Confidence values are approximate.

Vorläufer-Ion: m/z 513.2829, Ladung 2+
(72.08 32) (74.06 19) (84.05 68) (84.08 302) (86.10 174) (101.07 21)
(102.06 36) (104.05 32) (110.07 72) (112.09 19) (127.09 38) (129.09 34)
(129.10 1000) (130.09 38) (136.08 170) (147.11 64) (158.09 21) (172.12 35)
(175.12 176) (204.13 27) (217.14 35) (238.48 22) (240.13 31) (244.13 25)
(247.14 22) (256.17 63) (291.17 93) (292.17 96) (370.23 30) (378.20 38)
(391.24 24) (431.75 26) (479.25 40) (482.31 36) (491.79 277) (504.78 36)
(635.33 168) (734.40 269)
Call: YKVGVTSSGK
Confidence in the match: 0.99
Chemical formula: C45H76N12O15
Theoretical neutral mass: 1024.5553 Da
Bonds covered: 8 of 9
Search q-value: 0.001
Protein: FAD-binding PCMH-type domain-containing protein (DPMN_056899, A0A9D4HU16)
Protein positions: 639-648
Protein's organism: Dreissena polymorpha
Assigned peaks: [(129.10, "y1-H2O"), (84.08, "immonium K-NH3"), (734.40, "y8"), (136.08, "immonium Y"), (635.33, "y7"), (292.17, "b2"), (291.17, "y3"), (147.11, "y1"), (256.17, "int VGV"), (479.25, "y5"), (378.20, "y4"), (130.09, "y1-NH3"), (72.08, "immonium V"), (204.13, "y2"), (431.75, "y9²⁺"), (74.06, "immonium T")]

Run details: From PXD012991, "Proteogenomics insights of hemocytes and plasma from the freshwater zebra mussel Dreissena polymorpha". Origin (species): Dreissena polymorpha. Proteins were proteolysed with trypsin. Spectra from Q Exactive.